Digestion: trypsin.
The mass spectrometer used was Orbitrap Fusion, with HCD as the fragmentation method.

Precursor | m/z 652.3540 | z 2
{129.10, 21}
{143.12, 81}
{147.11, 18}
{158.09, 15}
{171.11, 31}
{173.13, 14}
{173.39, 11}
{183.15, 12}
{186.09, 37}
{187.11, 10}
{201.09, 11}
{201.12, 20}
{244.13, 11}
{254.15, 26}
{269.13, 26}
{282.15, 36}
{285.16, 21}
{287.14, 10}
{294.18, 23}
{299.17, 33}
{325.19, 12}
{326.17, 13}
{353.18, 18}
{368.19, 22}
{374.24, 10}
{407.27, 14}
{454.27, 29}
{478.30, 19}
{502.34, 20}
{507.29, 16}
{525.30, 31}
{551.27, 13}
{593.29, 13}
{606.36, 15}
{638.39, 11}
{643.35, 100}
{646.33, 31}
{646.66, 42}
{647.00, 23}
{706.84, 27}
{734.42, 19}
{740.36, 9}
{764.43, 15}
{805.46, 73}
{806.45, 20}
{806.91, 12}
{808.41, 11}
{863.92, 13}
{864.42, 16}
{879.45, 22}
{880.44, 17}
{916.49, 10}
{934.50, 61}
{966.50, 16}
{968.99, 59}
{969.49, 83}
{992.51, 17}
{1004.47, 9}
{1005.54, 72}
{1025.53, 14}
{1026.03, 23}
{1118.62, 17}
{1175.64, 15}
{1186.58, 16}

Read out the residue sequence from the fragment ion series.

The neutral mass calculated from the precursor m/z 652.3540 and charge 2+ is 1302.693 Da.

y ladder, read from the C-terminal end, beginning with water plus a proton (19.018):
y1 147.11: +128.09 = K
y2 294.18: +147.07 = F
y3 407.27: +113.09 = L/I
y4 478.30: +71.03 = A
y5 606.36: +128.06 = Q
y6 734.42: +128.06 = Q
y7 805.46: +71.04 = A
y8 934.50: +129.04 = E
y9 1005.54: +71.04 = A
y10 1118.62: +113.08 = L/I
y11 1175.64: +57.02 = G
From: last y ion; to: whole peptide (MH+); difference: 128.06 = Q

b ions, from the N-terminus, starting at a proton (1.007):
b2 186.09: +185.08 = a gap that may be A + N, or G + Q (this step gives no order)
b3 299.17: +113.08 = L/I

Result: QGLAEAQQALFK, 1302.693 Da (calculated). The masses do not tell L from I, so that choice is not read from the ladders.

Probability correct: 99%
Matched peaks: y1+ (147.11) | y2+ (294.18) | y3+ (407.27) | y4+ (478.30) | y5+ (606.36) | y6+ (734.42) | y7+ (805.46) | y8+ (934.50) | y9+ (1005.54) | y10+ (1118.62) | y11+ (1175.64) | b2+ (186.09) | b3+ (299.17) | y1-H2O+ (129.10) | y8-H2O+ (916.49) | b3-NH3+ (282.15) | b4-NH3+ (353.18) | b10-H2O+ (992.51) | a2+ (158.09) | parent-H2O++ (643.35) | internal AE (201.09)
Probably co-isolated: AVNATVLPLDKAPEGYSDFDKGVAK (4+), giving b2+ (171.11) | b3+ (285.16) | y4+ (374.24) | y5+ (502.34) | y7+ (764.43) | y9+ (966.50) | y11+ (1186.58)